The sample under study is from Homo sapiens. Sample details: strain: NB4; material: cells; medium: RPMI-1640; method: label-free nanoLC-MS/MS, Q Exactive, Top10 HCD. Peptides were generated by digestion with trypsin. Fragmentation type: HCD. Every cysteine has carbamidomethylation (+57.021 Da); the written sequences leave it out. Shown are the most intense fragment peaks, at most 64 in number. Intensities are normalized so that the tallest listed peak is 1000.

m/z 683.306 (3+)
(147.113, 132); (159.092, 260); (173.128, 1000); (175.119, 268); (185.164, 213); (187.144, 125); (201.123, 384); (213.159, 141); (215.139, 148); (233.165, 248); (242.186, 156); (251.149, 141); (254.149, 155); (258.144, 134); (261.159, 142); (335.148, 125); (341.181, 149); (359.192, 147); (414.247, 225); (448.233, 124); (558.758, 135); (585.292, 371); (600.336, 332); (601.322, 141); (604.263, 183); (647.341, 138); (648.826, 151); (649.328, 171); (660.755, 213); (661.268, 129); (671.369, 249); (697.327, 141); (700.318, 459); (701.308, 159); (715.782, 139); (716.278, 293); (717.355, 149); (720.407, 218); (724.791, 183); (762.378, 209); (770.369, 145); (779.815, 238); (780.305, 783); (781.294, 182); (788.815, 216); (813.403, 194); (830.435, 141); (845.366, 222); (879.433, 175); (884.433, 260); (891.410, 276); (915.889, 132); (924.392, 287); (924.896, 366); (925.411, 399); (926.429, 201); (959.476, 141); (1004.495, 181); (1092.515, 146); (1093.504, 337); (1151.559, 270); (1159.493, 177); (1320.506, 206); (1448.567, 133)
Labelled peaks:
175.119,y1 +R
335.148,y2 +C
448.233,y3 +L
585.292,y4 +H
700.318,y5 +D
813.403,y6 +I
884.433,y7 +A
1159.493,y9 +CD
1448.567,y11 +Q[+0.9840]C
724.791,y11(2+)
788.815,y12(2+) +Q
845.366,y13(2+) +I
924.392,y15(2+) +GT
201.123,b2 +SL
258.144,b3 +G
359.192,b4 +T
600.336,b6 +IQ
715.782,y11-18(2+)
716.278,y11-17(2+)
779.815,y12-18(2+)
780.305,y12-17(2+)
915.889,y15-17(2+)
341.181,b4-18
173.128,a2
187.144,TI-28 internal
215.139,TI internal
251.149,HL internal
924.896,y15(2+) iso1
Interpretation: SLGTIQQ[+0.9840]CCDAIDHLCR (firm, 98%)
Modifications: deamidation on Q7
Theoretical neutral mass: 2046.8921 Da
Share of listed intensity explained: 52%
Bond coverage: 13 of 16
From protein: DNA-dependent protein kinase catalytic subunit (PRKDC, P78527)
Stretches of unproven order: S1-L2, Q7-C8, C9-D10